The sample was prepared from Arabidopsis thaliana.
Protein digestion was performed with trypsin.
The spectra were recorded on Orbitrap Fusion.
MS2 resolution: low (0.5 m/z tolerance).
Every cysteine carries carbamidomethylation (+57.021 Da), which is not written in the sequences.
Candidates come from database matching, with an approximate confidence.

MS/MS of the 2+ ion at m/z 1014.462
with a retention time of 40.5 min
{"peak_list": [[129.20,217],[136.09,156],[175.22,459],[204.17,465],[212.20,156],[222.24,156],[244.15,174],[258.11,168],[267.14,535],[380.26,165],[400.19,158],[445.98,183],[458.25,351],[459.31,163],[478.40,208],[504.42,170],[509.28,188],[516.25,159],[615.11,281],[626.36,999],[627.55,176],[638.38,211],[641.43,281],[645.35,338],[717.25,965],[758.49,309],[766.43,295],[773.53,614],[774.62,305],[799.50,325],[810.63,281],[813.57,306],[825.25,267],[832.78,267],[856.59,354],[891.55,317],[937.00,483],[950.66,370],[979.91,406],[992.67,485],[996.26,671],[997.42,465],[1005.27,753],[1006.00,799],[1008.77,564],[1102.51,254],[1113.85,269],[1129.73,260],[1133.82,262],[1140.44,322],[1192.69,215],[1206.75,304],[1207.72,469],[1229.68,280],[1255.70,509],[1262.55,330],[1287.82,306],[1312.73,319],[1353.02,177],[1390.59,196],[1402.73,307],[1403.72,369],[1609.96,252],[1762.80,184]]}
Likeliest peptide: HEIEEQCTEVFPAPADR
Certainty: 99%
Mods: only the fixed ones
Share of listed intensity explained: 31%
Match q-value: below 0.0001
Source protein: Conserved oligomeric Golgi complex subunit 4 (COG4, Q8L838)
Neutral mass: 2026.909 Da
Residues whose order the peaks leave open: H1-E2, T8-V10, P12-A13, P14-D16
Ions assigned:
m/z 175.22: y1
m/z 267.14: b2
m/z 380.26: b3
m/z 458.25: y4
m/z 509.28: b4
m/z 626.36: y6
m/z 627.55: y6 M+1
m/z 638.38: b5
m/z 766.43: b6
m/z 773.53: y7
m/z 774.62: y7 M+1
m/z 1005.27: prec-H2O(2+)
m/z 1102.51: y10
m/z 1255.70: b10
m/z 1262.55: y11
m/z 1390.59: y12
m/z 1402.73: b11